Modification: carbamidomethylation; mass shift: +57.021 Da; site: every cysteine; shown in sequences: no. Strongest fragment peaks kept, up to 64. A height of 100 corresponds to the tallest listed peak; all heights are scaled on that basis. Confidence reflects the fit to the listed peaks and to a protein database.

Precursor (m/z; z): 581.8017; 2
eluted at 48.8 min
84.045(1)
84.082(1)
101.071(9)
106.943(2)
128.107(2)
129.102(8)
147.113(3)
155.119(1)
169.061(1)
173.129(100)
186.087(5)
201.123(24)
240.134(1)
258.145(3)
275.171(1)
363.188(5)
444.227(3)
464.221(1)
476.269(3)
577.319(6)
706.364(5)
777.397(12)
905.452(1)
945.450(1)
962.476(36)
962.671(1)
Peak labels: 147.113 = y(1); 363.188 = y(3); 476.269 = y(4); 577.319 = y(5); 706.364 = y(6); 777.397 = y(7); 905.452 = y(8); 962.476 = y(9); 201.123 = b(2); 258.145 = b(3); 129.102 = y(1)-H2O; 444.227 = y(8)-H2O++; 945.450 = y(9)-NH3; 240.134 = b(3)-H2O; 173.129 = a(2); 186.087 = internal GQ; 84.045 = Imm-E-H2O; 84.082 = Imm-K-NH3; 101.071 = Imm-Q
Assignment: TVGQAETLSEK
Confidence in the match: 99%
Modified residues: none
Elemental formula: C48H83N13O20
Theoretical neutral mass: 1161.5877 Da
Precursor error: +1.0 ppm
Backbone bonds with an ion: 8 of 10
Neutral mass: 1161.589 Da
Stretches of unproven order: T1-V2, S9-E10

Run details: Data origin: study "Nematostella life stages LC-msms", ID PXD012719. The sample was obtained from Nematostella vectensis. Digestion of the proteins employed trypsin. Setup: Q Exactive, HCD.